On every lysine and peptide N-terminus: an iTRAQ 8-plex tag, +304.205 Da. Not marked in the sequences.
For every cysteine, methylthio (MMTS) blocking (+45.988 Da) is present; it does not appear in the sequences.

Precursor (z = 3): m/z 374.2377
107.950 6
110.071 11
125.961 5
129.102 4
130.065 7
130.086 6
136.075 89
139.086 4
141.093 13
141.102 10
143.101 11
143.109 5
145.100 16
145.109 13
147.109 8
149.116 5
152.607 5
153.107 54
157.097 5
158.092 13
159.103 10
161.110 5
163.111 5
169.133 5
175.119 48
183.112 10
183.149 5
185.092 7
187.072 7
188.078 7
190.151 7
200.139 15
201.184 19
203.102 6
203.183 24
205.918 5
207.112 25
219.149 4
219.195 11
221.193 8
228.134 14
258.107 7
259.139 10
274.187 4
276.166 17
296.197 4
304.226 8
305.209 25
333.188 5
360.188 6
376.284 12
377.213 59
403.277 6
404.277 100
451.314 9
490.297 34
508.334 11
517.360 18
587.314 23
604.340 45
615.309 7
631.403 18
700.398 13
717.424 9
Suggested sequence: VLNITTR
Confidence: 0.50
Could also be: VINLTTR (prob. 0.50)
Fragment matches (top candidate):
* 158.092 = y1-NH3
* 175.119 = y1
* 185.092 = TT-H2O internal
* 200.139 = LN-CO internal
* 203.102 = TT internal
* 228.134 = LN internal
* 259.139 = y2-NH3
* 276.166 = y2
* 360.188 = y3-NH3
* 376.284 = a1
* 377.213 = y3
* 404.277 = b1
* 490.297 = y4
* 517.360 = b2
* 587.314 = y5-NH3
* 604.340 = y5
* 631.403 = b3
* 700.398 = y6-NH3
* 717.424 = y6

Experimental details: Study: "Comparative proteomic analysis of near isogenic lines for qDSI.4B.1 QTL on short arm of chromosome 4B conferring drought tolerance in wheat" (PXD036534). Species sampled: Triticum aestivum. Experimental condition: strain: near-isogenic line pair qDSI.4B.1-8; material: flag leaf; time: 7 days after anthesis; fraction: 8. Proteins were proteolysed with trypsin. Acquisition instrument: Q Exactive HF.